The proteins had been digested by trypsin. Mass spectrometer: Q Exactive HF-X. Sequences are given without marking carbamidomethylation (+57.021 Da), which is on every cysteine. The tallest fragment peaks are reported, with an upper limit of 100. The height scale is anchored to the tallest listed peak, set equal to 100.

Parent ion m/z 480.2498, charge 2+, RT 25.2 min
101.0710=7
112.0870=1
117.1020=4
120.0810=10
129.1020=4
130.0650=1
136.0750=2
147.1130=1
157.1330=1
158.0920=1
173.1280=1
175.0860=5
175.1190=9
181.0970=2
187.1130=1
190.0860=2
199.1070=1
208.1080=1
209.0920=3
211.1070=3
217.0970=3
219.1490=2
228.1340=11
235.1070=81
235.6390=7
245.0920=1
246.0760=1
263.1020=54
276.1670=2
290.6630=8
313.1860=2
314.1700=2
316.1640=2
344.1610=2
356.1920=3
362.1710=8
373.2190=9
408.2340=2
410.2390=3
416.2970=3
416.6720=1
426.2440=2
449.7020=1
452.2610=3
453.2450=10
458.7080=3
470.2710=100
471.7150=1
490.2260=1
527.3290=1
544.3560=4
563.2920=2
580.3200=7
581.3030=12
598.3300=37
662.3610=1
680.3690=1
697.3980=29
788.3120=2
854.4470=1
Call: DFVQPPTR
Assignment confidence: very high, 99%
Calculated monoisotopic mass: 958.4872 Da
Precursor mass error: -2.3 ppm
Cleavages seen: 6 of 7
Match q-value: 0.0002
Neutral mass: 958.485 Da
Order not shown by the fragments: D1-F2
Assignments: Imm-Q = 101.0710, Imm-R-NH3 = 112.0870, Imm-F = 120.0810, y1-NH3 = 158.0920, y1 = 175.1190, PT-H2O internal = 181.0970, PT internal = 199.1070, VQ internal = 228.1340, a2 = 235.1070, y4++ = 235.6390, b2-H2O = 245.0920, b2 = 263.1020, y2 = 276.1670, y5-H2O++ = 290.6630, b3-H2O = 344.1610, y3-NH3 = 356.1920, b3 = 362.1710, y3 = 373.2190, y4-H2O = 452.2610, y4-NH3 = 453.2450, y4 = 470.2710, b4 = 490.2260, y5-H2O = 580.3200, y5-NH3 = 581.3030, y5 = 598.3300, y6-NH3 = 680.3690, y6 = 697.3980